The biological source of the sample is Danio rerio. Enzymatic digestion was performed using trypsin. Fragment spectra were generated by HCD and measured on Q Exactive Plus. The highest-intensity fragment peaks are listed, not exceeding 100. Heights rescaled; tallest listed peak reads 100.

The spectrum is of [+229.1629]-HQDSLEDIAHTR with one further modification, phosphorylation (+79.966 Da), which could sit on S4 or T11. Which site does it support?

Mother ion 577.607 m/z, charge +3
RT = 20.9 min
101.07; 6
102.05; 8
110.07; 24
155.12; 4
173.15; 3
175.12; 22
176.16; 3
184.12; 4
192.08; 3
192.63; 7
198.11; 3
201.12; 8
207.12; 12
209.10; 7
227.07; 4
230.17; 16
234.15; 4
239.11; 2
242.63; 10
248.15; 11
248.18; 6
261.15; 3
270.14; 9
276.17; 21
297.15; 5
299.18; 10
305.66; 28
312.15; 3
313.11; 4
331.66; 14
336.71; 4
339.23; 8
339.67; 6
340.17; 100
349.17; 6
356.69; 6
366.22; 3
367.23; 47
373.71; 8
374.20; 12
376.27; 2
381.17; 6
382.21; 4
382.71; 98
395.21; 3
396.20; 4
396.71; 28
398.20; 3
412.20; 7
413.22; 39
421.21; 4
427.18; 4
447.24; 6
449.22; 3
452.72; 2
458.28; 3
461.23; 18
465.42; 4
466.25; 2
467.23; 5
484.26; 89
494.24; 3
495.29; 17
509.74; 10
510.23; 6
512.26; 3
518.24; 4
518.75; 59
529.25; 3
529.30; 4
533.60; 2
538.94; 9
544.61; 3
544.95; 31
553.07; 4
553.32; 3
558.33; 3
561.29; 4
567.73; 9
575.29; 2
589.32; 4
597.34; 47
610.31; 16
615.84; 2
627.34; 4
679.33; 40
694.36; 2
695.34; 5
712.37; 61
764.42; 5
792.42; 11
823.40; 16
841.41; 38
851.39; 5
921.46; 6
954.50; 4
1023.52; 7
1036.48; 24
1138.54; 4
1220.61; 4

What is seen for y(4) at 484.26, y(5) at 597.34 and y(6) at 712.37 fits S4 and does not fit T11. The answer is S4, corresponding to [+229.1629]-HQDS[+79.9663]LEDIAHTR.

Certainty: secure, 99%
Labelled peaks: 101.07 [immonium Q]; 102.05 [immonium E]; 110.07 [immonium H]; 175.12 [y(1)]; 184.12 [b(1) 2+]; 198.11 [y(3)-H2O 2+]; 207.12 [y(3) 2+]; 209.10 [int(AH)]; 230.17 [cleaved tag]; 239.11 [int(HT)]; 242.63 [y(4) 2+]; 248.15 [b(2) 2+]; 276.17 [y(2)]; 297.15 [b(3)-NH3 2+]; 299.18 [y(5) 2+]; 305.66 [b(3) 2+]; 339.23 [a(1)]; 340.17 [b(4)-H3PO4 2+]; 356.69 [y(6) 2+]; 367.23 [b(1)]; 395.21 [y(3)-H2O]; 396.20 [y(3)-NH3]; 396.71 [b(5)-H3PO4 2+]; 412.20 [y(7)-H2O 2+]; 413.22 [y(3)]; 421.21 [y(7) 2+]; 461.23 [b(6)-H3PO4 2+]; 466.25 [y(4)-H2O]; 467.23 [y(4)-NH3]; 484.26 [y(4)]; 495.29 [b(2)]; 512.26 [y(9)-H3PO4 2+]; 518.75 [b(7)-H3PO4 2+]; 544.95 [precursor-H3PO4 3+]; 567.73 [b(7) 2+]; 575.29 [b(8)-H3PO4 2+]; 597.34 [y(5)]; 610.31 [b(3)]; 679.33 [b(4)-H3PO4]; 694.36 [y(6)-H2O]; 695.34 [y(6)-NH3]; 712.37 [y(6)]; 792.42 [b(5)-H3PO4]; 823.40 [y(7)-H2O]; 841.41 [y(7)]; 921.46 [b(6)-H3PO4]; 954.50 [y(8)]; 1023.52 [y(9)-H3PO4]; 1036.48 [b(7)-H3PO4]; 1138.54 [y(10)-H3PO4]; 1220.61 [b(9)-H3PO4]